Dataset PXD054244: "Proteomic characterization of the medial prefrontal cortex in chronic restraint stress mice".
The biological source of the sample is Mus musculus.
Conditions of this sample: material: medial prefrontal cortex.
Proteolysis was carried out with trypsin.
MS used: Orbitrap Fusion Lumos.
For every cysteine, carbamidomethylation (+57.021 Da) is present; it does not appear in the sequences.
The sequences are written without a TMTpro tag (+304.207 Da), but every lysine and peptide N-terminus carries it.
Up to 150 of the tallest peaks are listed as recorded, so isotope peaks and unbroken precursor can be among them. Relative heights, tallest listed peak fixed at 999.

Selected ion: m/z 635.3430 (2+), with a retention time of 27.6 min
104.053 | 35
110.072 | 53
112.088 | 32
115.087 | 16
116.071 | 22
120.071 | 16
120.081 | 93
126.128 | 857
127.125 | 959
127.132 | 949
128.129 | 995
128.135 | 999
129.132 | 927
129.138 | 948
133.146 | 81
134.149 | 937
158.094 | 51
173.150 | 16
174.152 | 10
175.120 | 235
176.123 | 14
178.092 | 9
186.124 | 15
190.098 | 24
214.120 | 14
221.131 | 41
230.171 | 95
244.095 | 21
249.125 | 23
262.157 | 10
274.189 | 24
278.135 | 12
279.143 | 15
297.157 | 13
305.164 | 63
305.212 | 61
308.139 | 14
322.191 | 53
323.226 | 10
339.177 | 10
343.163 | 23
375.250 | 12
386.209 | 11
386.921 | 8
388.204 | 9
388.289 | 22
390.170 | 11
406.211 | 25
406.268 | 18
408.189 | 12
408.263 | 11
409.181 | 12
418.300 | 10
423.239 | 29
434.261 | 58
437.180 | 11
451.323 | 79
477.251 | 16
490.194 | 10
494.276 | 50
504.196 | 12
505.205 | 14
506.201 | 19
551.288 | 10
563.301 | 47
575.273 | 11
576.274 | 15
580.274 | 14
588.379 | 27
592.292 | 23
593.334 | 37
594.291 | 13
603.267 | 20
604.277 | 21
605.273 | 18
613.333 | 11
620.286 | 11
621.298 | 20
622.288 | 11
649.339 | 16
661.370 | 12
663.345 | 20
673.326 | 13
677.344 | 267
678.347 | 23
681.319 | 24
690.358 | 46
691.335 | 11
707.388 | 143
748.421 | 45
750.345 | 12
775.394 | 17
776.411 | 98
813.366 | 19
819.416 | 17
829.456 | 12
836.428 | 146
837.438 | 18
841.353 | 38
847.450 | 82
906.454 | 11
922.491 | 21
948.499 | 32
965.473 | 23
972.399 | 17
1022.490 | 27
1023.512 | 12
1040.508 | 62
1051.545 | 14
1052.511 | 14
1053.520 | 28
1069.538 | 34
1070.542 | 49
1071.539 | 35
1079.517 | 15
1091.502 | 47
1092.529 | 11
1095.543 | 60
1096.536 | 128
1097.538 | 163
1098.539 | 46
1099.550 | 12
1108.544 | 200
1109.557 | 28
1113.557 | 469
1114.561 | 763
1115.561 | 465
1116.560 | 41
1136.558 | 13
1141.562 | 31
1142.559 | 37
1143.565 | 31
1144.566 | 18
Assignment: EENVATFR, probability 99%
Modified residues: only the fixed ones; Calculated mass: 1268.6686 Da; Precursor mass error: +2.3 ppm; Share of listed intensity explained: 69%; Backbone bonds with an ion: 7 of 7; Neutral mass: 1268.671 Da; Order not fixed by the main ion series: none
Matched peaks: 175.120 is y1, 322.191 is y2, 423.239 is y3, 494.276 is y4, 593.334 is y5, 707.388 is y6, 836.428 is y7, 434.261 is b1, 563.301 is b2, 677.344 is b3, 776.411 is b4, 847.450 is b5, 948.499 is b6, 158.094 is y1-NH3, 305.164 is y2-NH3, 406.211 is y3-NH3, 477.251 is y4-NH3, 690.358 is y6-NH3, 819.416 is y7-NH3, 829.456 is b5-H2O, 406.268 is a1, 649.339 is a3, 748.421 is a4, 343.163 is internal ENV, 112.088 is imm R-NH3, 120.081 is imm F, 126.128 is tag reporter, 127.125 is tag reporter, 127.132 is tag reporter, 128.129 is tag reporter, 128.135 is tag reporter, 129.132 is tag reporter, 129.138 is tag reporter, 133.146 is tag reporter, 134.149 is tag reporter, 176.123 is y1 iso1, 678.347 is b3 iso1, 837.438 is y7 iso1